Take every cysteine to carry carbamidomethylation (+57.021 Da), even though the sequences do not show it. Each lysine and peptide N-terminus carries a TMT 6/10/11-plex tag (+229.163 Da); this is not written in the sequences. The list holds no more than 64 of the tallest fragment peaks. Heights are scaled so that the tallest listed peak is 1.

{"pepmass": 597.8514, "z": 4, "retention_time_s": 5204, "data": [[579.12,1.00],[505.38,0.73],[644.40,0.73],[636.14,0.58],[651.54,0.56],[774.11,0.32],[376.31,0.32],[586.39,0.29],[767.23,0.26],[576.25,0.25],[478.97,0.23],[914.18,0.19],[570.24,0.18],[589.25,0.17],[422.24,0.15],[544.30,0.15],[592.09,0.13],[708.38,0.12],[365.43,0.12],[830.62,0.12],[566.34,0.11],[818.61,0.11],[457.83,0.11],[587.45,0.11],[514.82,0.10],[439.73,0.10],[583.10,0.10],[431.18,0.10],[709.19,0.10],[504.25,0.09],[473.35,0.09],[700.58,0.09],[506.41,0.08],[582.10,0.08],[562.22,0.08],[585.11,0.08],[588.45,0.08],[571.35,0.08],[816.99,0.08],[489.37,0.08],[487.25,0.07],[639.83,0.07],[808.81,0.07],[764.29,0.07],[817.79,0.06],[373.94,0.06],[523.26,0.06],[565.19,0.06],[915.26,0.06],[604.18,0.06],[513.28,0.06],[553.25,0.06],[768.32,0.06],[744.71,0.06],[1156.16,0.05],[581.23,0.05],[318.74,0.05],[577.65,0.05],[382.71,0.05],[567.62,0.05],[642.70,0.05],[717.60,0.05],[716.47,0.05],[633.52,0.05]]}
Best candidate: AQHYINMPVQFKPK
Est. probability: 99%
Mods: only the fixed ones | Calculated mass: 2387.3756 Da | Mass error: +0.4 ppm | Intensity explained: 21% | Backbone bonds with an ion: 8 of 13 | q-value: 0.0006 | Observed mass: 2387.376 Da | Residues whose order the peaks leave open: A1-H3, P8-Q10, F11-K12
Ions assigned: 376.31 -> y1, 473.35 -> y2, 489.37 -> y4^2, 651.54 -> y7^2, 774.11 -> y9^2, 566.34 -> b3, 365.43 -> b4^2, 478.97 -> b6^2, 544.30 -> b7^2, 830.62 -> y3 or y10^2

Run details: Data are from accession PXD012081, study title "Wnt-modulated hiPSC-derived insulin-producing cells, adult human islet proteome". The sample analysed here came from Homo sapiens. Sample conditions: run type: fraction series; material: hiPSC-derived pancreatic endocrine cells and adult pancreatic islets (mixed in TMT pool); extract: basic pH reversed-phase peptide fraction. Enzyme used for proteolysis: trypsin. For these measurements the instrument was Orbitrap Fusion and fragmentation was done by CID. Fragment m/z values are accurate only to about 0.5.